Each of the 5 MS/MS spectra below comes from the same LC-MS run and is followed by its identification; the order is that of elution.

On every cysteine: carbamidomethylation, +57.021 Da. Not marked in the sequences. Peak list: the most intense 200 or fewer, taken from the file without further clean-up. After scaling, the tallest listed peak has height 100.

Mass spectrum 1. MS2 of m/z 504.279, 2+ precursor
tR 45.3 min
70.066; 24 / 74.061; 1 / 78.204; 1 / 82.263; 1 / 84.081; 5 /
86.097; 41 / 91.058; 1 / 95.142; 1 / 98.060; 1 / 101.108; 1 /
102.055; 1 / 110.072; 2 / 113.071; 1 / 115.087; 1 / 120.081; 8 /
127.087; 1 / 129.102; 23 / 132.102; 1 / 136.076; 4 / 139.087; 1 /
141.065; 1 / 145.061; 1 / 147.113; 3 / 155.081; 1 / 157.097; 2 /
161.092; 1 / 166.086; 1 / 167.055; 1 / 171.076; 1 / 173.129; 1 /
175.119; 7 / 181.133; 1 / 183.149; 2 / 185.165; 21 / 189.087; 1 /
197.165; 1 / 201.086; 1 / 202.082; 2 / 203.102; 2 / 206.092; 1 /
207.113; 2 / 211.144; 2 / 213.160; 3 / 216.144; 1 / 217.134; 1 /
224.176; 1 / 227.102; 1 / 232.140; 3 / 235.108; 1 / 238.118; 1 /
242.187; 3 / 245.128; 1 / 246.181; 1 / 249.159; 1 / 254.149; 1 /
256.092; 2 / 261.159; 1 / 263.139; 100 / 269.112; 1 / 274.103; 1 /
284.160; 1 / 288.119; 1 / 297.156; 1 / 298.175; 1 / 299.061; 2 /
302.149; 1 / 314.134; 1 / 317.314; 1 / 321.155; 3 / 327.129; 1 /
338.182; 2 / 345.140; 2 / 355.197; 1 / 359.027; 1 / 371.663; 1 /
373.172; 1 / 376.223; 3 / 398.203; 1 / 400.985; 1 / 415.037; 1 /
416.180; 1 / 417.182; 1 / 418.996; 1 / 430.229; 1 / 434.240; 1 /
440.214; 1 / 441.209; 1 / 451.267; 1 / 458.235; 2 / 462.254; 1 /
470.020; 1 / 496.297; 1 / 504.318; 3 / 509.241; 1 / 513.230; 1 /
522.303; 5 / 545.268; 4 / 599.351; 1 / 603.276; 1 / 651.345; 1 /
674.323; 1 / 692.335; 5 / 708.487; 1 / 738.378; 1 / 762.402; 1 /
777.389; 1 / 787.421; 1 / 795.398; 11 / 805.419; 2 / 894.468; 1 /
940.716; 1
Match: LVGSEALYR, near certain
Formula: C45H74N12O14 | Theoretical neutral mass: 1006.5447 Da | Species: Saccharomyces cerevisiae | Order taken from the database: none
Matched peaks: 86.097 (immonium L/I), 102.055 (immonium E), 136.076 (immonium Y), 175.119 (y1), 185.165 (a2), 213.160 (b2), 242.187 (a3), 256.092 (int. GSE-H2O), 274.103 (int. GSE), 288.119 (int. SEA), 321.155 (y2-NH3), 338.182 (y2), 345.140 (int. GSEA), 373.172 (int. VGSE), 398.203 (y7 2+), 434.240 (y3-NH3), 451.267 (y3), 522.303 (y4), 651.345 (y5), 738.378 (y6), 777.389 (y7-H2O), 795.398 (y7), 894.468 (y8)

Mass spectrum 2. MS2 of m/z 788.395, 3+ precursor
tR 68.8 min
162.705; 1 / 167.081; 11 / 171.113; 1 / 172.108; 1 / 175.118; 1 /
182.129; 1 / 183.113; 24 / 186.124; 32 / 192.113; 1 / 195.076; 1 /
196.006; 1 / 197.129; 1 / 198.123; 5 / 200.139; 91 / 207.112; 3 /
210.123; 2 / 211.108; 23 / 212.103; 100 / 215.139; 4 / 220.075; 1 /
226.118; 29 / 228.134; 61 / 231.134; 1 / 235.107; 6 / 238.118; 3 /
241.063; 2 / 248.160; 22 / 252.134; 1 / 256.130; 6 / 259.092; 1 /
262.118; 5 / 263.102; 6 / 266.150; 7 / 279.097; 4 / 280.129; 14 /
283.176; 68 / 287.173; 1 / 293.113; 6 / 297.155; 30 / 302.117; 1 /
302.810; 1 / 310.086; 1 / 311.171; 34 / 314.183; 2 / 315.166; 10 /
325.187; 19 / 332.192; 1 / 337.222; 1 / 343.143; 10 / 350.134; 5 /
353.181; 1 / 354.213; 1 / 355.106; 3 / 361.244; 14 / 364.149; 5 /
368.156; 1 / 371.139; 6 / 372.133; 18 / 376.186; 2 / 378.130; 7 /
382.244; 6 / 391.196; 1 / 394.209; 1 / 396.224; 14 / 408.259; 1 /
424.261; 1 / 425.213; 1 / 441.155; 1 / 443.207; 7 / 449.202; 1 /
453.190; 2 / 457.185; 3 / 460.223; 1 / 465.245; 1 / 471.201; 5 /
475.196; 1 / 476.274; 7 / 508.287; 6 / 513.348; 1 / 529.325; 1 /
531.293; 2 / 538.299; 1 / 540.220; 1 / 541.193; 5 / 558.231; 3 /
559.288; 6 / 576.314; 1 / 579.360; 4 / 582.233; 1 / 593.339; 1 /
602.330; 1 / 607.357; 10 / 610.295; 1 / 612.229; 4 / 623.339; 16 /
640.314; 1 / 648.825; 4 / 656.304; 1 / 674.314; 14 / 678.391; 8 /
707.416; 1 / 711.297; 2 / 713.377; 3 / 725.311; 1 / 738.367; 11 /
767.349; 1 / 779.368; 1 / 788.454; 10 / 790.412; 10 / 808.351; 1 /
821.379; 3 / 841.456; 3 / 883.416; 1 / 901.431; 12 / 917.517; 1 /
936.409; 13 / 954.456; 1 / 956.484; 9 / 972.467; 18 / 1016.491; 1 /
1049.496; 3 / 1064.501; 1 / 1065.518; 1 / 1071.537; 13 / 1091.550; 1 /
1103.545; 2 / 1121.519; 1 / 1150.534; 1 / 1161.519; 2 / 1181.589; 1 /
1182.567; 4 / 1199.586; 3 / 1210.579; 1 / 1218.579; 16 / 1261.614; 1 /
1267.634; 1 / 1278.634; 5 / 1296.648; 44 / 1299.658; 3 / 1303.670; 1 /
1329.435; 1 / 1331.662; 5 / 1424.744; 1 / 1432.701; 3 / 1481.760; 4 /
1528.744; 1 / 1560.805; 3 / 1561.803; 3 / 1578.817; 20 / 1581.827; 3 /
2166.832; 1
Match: NLSCPNVPGKPQVAYDFDLTK, near certain
Formula: C105H163N27O33S | Theoretical neutral mass: 2362.1627 Da | Species: Saccharomyces cerevisiae | Order taken from the database: N1-L2, P5-V7, T20-K21
Matched peaks: 171.113 (int. VA), 186.124 (int. GK), 197.129 (int. VP), 198.123 (int. PQ-CO), 200.139 (a2), 207.112 (int. AY-CO), 210.123 (b2-H2O), 211.108 (b2-NH3), 212.103 (int. PN), 215.139 (int. LT), 226.118 (int. PQ), 228.134 (b2), 231.134 (y2-NH3), 235.107 (int. AY), 248.160 (y2), 263.102 (int. DF), 279.097 (int. YD), 283.176 (int. PGK), 287.173 (a3), 297.155 (b3-H2O), 311.171 (int. PNV), 315.166 (b3), 325.187 (int. PQV), 350.134 (int. AYD), 354.213 (int. KPQ), 361.244 (y3), 372.133 (int. CPN), 376.186 (int. FDL), 378.130 (int. DFD), 382.244 (int. VPGK), 396.224 (int. PQVA), 449.202 (int. VAYD), 457.185 (b4-H2O), 465.245 (int. PNVPG), 471.201 (int. CPNV), 475.196 (b4), 476.274 (y4), 508.287 (int. PGKPQ), 541.193 (int. YDFD), 559.288 (int. PQVAY), 593.339 (int. PNVPGK), 607.357 (int. PGKPQV), 623.339 (y5), 640.314 (y11-NH3 2+), 648.825 (y11 2+), 674.314 (int. PQVAYD), 738.367 (y6), 767.349 (b7-H2O), 883.416 (y7-H2O), 901.431 (y7), 954.456 (y8-H2O), 972.467 (y8), 1016.491 (y18-NH3 2+), 1049.496 (b19-H2O 2+), 1071.537 (y9), 1181.589 (y10-H2O), 1182.567 (y10-NH3), 1199.586 (y10), 1278.634 (y11-H2O), 1296.648 (y11), 1424.744 (y12), 1481.760 (y13), 1560.805 (y14-H2O), 1561.803 (y14-NH3), 1578.817 (y14)

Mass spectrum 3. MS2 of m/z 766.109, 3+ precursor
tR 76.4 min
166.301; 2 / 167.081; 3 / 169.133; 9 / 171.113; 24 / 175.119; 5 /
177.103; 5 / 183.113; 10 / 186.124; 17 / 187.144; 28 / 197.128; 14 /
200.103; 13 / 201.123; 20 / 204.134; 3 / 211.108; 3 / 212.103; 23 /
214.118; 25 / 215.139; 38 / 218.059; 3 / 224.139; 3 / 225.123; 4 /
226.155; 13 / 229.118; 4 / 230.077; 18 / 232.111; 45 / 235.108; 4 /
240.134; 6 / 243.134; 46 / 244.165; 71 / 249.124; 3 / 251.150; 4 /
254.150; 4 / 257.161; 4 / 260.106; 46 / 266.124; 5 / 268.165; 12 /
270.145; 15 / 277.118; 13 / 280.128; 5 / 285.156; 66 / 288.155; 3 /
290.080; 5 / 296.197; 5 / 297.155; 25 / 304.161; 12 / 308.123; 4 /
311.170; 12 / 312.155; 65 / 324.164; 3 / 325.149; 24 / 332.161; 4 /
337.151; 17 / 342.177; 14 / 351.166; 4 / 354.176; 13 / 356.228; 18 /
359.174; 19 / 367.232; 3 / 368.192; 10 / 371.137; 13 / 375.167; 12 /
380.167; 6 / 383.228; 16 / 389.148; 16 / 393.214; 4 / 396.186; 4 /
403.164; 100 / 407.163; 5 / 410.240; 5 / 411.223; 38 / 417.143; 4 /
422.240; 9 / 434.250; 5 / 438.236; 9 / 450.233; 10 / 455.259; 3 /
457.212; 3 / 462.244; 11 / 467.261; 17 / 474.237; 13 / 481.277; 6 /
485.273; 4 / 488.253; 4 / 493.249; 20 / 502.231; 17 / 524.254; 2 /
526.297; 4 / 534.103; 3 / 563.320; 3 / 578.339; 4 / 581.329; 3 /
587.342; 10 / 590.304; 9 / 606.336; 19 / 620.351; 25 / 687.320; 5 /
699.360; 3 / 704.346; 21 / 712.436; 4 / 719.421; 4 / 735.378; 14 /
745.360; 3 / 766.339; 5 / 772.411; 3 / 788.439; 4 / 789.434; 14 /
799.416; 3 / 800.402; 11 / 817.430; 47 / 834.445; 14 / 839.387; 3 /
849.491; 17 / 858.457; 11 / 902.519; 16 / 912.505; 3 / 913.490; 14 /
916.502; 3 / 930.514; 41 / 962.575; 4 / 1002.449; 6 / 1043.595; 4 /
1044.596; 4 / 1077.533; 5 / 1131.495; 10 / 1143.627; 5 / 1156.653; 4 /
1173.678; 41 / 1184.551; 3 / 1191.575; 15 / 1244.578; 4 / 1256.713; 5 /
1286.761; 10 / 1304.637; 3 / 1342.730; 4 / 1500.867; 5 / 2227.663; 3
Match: LGNVTIAQGGVLPNIHQNLLPK, very likely
Formula: C103H174N30O29 | Theoretical neutral mass: 2295.3063 Da | Order taken from the database: L1-G2, V4-T5, I6-V11, P13-N14, Q17-L20, P21-K22
Matched peaks: 171.113 (b2), 226.155 (y2-H2O), 244.165 (y2), 257.161 (a3), 285.156 (b3), 467.261 (b5-H2O), 485.273 (b5), 581.329 (b6-NH3), 587.342 (y10 2+), 712.436 (y6), 849.491 (y7), 962.575 (y8), 1156.653 (y10-NH3), 1173.678 (y10), 1286.761 (y11)

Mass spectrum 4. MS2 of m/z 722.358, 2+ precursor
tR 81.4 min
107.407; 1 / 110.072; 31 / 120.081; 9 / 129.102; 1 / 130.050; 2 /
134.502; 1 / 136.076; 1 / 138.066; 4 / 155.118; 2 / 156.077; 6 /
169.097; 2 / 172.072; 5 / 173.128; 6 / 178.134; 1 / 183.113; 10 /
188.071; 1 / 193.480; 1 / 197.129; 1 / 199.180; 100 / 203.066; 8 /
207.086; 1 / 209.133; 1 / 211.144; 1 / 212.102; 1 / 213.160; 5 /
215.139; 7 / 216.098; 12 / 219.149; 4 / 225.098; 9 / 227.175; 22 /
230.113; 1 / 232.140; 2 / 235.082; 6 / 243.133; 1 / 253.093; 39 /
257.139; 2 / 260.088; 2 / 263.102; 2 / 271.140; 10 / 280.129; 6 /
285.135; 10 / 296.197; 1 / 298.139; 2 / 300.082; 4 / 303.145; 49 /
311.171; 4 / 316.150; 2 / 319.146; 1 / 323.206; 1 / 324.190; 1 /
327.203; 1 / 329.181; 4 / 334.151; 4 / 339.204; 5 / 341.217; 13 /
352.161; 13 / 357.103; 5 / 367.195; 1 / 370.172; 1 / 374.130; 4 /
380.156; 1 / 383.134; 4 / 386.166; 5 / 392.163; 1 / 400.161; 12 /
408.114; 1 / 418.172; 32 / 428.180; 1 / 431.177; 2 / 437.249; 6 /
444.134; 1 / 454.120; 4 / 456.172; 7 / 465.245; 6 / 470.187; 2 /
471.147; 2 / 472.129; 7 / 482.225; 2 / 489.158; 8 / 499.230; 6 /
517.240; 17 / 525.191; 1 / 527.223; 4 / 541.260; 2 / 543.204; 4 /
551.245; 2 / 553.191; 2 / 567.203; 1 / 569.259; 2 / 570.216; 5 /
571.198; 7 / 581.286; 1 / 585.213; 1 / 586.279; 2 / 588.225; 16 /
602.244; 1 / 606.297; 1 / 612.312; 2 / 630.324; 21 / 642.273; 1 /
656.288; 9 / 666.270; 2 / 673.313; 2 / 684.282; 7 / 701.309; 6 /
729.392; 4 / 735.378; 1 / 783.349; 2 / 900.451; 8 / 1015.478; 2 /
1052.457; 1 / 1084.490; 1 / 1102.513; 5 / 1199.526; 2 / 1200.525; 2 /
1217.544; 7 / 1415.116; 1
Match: ILDSDGNVLVDHF, near certain
Formula: C64H98N16O22 | Theoretical neutral mass: 1442.7042 Da | Species: Saccharomyces cerevisiae | Order taken from the database: G6-N7, H12-F13
Matched peaks: 110.072 (immonium H), 120.081 (immonium F), 172.072 (int. GN), 199.180 (a2), 203.066 (int. DS), 213.160 (int. VL), 225.098 (int. DH-CO), 227.175 (b2), 253.093 (int. DH), 260.088 (int. SDG), 271.140 (int. GNV), 285.135 (y2-H2O), 298.139 (int. LDS-H2O), 303.145 (y2), 316.150 (int. LDS), 324.190 (b3-H2O), 327.203 (int. NVL), 352.161 (int. VDH), 374.130 (int. SDGN), 386.166 (int. DGNV), 400.161 (y3-H2O), 418.172 (y3), 431.177 (int. LDSD), 465.245 (int. LVDH), 499.230 (y4-H2O), 517.240 (y4), 612.312 (y5-H2O), 630.324 (y5), 729.392 (y6), 900.451 (y8), 1015.478 (y9), 1102.513 (y10), 1199.526 (y11-H2O), 1200.525 (y11-NH3), 1217.544 (y11)

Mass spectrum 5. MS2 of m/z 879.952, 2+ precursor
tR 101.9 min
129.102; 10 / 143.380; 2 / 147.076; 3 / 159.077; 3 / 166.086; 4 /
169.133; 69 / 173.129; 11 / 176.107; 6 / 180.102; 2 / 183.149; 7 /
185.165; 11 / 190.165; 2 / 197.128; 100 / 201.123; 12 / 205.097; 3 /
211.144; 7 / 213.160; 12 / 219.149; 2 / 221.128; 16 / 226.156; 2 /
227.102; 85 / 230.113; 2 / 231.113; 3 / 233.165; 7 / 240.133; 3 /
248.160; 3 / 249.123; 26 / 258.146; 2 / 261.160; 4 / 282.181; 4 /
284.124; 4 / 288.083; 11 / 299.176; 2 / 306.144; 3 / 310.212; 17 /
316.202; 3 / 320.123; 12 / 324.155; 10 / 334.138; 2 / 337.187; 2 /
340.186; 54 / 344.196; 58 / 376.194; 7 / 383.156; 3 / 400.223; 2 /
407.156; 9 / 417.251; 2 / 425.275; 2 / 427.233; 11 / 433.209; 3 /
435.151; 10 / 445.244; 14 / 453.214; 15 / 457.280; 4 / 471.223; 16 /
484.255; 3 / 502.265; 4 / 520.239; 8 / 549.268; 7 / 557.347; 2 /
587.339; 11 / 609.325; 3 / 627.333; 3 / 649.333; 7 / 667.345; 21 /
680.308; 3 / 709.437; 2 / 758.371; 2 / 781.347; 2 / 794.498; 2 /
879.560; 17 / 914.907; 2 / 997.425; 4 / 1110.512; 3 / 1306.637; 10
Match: PELIPVLSETMWDTK, near certain
Formula: C80H127N17O25S | Theoretical neutral mass: 1757.8910 Da | Species: Saccharomyces cerevisiae | Order taken from the database: P1-E2, P5-V6, S8-E9, W12-D13, T14-K15
Matched peaks: 129.102 (y1-H2O), 227.102 (b2), 248.160 (y2), 310.212 (int. IPV), 340.186 (b3), 549.268 (y4), 627.333 (int. PVLSET), 680.308 (y5), 781.347 (y6), 997.425 (y8), 1110.512 (y9), 1306.637 (y11)

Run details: The material is from Saccharomyces cerevisiae. The sample: medium: YPD. Protein cleavage by trypsin. Source instrument: Q Exactive HF.